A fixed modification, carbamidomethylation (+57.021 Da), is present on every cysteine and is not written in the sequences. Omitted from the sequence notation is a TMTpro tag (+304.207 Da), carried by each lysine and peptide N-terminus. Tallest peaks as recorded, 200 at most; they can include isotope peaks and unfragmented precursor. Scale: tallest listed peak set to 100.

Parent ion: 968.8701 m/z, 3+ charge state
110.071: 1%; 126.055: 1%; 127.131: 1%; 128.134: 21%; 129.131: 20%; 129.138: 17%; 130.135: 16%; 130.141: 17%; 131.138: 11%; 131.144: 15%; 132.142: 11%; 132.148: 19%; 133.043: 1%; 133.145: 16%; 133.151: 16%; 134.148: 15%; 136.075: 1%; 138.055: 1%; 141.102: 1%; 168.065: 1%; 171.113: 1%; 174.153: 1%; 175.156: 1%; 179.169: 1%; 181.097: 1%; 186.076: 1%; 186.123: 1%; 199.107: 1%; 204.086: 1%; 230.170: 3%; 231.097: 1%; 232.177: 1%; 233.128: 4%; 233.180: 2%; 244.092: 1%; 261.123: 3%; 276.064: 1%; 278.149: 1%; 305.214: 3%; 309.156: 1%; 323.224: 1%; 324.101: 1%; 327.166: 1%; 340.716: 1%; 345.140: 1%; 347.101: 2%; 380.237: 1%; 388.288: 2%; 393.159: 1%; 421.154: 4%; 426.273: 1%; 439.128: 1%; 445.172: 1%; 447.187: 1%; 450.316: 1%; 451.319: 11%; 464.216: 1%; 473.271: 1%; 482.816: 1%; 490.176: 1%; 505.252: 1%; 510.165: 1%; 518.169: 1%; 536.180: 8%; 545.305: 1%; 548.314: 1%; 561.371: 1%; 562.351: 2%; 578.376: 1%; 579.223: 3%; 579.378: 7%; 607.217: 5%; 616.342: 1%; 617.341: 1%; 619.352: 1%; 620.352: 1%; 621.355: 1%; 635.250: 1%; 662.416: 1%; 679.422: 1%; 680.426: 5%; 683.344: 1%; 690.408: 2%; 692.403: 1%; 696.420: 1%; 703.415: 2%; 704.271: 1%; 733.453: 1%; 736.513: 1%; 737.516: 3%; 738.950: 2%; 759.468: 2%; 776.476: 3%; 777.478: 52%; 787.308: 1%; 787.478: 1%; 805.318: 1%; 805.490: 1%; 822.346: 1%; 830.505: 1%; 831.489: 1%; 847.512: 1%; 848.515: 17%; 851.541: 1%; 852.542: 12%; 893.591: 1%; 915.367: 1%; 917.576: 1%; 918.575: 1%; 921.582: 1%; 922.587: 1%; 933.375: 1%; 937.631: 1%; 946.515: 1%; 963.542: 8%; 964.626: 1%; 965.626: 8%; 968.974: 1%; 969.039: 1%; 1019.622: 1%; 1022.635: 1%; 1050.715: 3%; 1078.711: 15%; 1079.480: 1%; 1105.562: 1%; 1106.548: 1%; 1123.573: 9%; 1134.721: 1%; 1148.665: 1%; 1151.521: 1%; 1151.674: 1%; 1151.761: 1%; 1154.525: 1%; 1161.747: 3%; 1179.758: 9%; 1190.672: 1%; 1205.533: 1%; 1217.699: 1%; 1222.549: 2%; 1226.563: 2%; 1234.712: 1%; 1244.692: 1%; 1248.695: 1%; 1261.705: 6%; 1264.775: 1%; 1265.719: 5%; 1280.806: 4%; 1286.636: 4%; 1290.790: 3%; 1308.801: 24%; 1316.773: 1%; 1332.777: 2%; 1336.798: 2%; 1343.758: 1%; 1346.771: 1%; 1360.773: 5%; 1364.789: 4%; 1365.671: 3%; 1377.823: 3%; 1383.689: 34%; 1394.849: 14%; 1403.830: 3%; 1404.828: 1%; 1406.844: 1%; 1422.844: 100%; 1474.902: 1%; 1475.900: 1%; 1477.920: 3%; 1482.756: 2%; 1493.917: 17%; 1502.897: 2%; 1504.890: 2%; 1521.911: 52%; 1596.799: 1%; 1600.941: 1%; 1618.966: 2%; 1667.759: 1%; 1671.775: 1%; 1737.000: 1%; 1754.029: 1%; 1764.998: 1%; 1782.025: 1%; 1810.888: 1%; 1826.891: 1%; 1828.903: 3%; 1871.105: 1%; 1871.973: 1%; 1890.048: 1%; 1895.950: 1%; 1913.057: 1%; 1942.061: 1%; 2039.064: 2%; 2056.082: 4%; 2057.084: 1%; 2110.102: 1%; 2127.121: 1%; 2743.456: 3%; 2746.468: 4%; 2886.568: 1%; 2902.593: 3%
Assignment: KDLLTENVPYCDAPTQK - 99%
Error: +0.0 ppm | Matched intensity: 84% | Backbone bonds with an ion: 16 of 16 | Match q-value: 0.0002 | Order not shown by the fragments: none
Peak annotations: 127.131 [reporter], 128.134 [reporter], 129.131 [reporter], 129.138 [reporter], 130.135 [reporter], 130.141 [reporter], 131.138 [reporter], 131.144 [reporter], 132.142 [reporter], 132.148 [reporter], 133.043 [immonium C(cam)], 133.145 [reporter], 133.151 [reporter], 134.148 [reporter], 136.075 [immonium Y], 171.113 [int(PT-CO)], 181.097 [int(PT-H2O)], 199.107 [int(PT)], 231.097 [int(TE)], 233.128 [int(PY-CO)], 244.092 [int(EN)], 261.123 [int(PY)], 276.064 [int(CD)], 305.214 [cleaved tag], 309.156 [int(PTQ-H2O)], 324.101 [int(YC)], 327.166 [int(PTQ)], 340.716 [y3++], 345.140 [int(TEN)], 347.101 [int(CDA)], 380.237 [y4-H2O++], 421.154 [int(PYC)], 439.128 [int(YCD)], 451.319 [y1], 473.271 [y6-H2O++], 510.165 [int(YCDA)], 536.180 [int(PYCD)], 561.371 [y2-H2O], 562.351 [y2-NH3], 579.378 [y2], 607.217 [int(PYCDA)], 662.416 [y3-H2O], 680.426 [y3], 683.344 [y9-H2O++], 703.415 [b7-NH3++], 704.271 [int(PYCDAP)], 737.516 [b1], 759.468 [y4-H2O], 777.478 [y4], 830.505 [y5-H2O], 831.489 [y5-NH3], 848.515 [y5], 852.542 [b2], 937.631 [a3], 946.515 [y6-NH3], 963.542 [y6], 965.626 [b3], 1050.715 [a4], 1078.711 [b4], 1105.562 [y7-H2O], 1106.548 [y7-NH3], 1123.573 [y7], 1151.761 [a5], 1161.747 [b5-H2O], 1179.758 [b5], 1280.806 [a6], 1286.636 [y8], 1290.790 [b6-H2O], 1308.801 [b6], 1365.671 [y9-H2O], 1383.689 [y9], 1394.849 [a7], 1422.844 [b7], 1482.756 [y10], 1493.917 [a8], 1504.890 [b8-NH3], 1521.911 [b8], 1596.799 [y11], 1600.941 [b9-H2O], 1618.966 [b9], 1754.029 [a10], 1764.998 [b10-NH3], 1782.025 [b10], 1826.891 [y13], 1942.061 [b11], 2039.064 [b12-H2O], 2110.102 [b13-H2O]

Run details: The sample under study is from Rattus norvegicus. Sample details: material: hippocampus; time: aged (70 weeks old at start); tmt mix: ethanol gavage and water gavage rats; fraction: 17. Digestion: trypsin. Spectra were acquired on Q Exactive HF.